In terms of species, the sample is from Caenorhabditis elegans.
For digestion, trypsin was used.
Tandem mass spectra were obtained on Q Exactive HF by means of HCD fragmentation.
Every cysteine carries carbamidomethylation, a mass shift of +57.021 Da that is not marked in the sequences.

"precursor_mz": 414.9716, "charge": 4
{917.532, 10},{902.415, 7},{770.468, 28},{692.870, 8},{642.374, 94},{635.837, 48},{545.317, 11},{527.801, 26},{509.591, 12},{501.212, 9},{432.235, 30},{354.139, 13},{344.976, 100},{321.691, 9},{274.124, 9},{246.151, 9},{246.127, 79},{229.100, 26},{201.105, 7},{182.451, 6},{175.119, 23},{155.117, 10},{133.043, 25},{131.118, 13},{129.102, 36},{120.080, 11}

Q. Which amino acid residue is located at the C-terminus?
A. Arginine [R].

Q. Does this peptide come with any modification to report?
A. No, nothing to report.

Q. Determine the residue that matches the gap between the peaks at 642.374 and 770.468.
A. The residue mass of lysine (K) is 128.095, which matches the gap of 128.094.

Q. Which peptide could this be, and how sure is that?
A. ICLSEHFKPLWAR [very strong, 99%]

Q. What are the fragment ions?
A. imm(F) at 120.080, imm(C(cam)) at 133.043, y1 at 175.119, a2 at 246.127, b2 at 274.124, y5++ at 321.691, int. SEH at 354.139, y3 at 432.235, int. SEHF at 501.212, y8++ at 527.801, y4 at 545.317, y10++ at 635.837, y5 at 642.374, y6 at 770.468, y7 at 917.532

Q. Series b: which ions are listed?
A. b2.

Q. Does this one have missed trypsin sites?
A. It has none.

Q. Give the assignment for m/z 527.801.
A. The peak at m/z 527.801 is y8++: the last 8 residues (HFKPLWAR), charge 2+.

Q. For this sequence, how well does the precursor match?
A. We calculate m/z 414.9724, so the error is -2.0 ppm.